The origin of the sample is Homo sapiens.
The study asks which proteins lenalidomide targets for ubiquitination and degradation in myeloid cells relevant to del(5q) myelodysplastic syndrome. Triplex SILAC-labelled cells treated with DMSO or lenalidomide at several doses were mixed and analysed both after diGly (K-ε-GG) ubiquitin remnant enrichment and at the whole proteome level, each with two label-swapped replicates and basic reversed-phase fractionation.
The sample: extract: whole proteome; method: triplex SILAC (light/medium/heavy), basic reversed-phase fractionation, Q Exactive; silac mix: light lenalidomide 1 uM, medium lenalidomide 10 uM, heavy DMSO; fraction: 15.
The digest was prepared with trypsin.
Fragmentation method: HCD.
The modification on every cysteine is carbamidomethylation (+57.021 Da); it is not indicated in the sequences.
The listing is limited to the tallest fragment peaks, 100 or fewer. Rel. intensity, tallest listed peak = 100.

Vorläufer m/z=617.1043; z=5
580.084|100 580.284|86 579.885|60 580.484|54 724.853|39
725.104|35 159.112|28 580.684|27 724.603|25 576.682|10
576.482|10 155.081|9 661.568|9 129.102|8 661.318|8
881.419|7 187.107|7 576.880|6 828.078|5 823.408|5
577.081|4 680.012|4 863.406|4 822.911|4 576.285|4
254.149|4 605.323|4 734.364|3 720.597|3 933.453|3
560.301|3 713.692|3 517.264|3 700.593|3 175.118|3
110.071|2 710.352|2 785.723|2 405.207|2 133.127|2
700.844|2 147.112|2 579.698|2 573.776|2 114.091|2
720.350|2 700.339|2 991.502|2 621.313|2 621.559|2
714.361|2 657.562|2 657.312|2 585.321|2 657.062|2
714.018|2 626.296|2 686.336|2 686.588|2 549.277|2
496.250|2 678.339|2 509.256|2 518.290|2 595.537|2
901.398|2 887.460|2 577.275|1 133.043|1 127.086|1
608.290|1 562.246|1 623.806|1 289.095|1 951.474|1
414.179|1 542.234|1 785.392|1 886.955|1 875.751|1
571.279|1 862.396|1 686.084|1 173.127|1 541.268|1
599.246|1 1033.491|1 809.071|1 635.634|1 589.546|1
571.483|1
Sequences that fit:
1. SVPGVCGASQTHQKPQNGEKKEESLTER, probability 0.90
Modifications: only the fixed ones | Formula: C126H209N41O47S | Precursor error: -3.0 ppm | Precursor neutral mass: 3080.485 Da | Order not shown by the fragments: S1-V2, G4-V5, S9-Q10, H12-Q13, P15-Q16, N17-E19, T26-E27
Fragment ions: {"imm(H)": 110.071, "imm(C(cam))": 133.043, "a2": 159.112, "y1": 175.118, "b2": 187.107, "y3": 405.207, "y8^2+": 496.250, "y4": 518.290, "y9^2+": 560.301, "y26^5+": 579.885, "y26^5+ isotope": 580.084, "y26^5+ 2nd isotope": 580.284, "y26^5+ 3rd isotope": 580.484, "y5": 605.323, "y17^3+": 680.012, "y12^2+": 710.352, "y18^3+": 713.692, "y6": 734.364, "y20^3+": 785.392, "y20^3+ isotope": 785.723, "y21^3+": 809.071, "y14^2+": 822.911, "y14^2+ isotope": 823.408, "y22^3+": 828.078, "y7": 863.406, "y23^3+": 881.419, "y15^2+": 886.955, "y15^2+ isotope": 887.460, "y25^3+": 933.453, "y8": 991.502}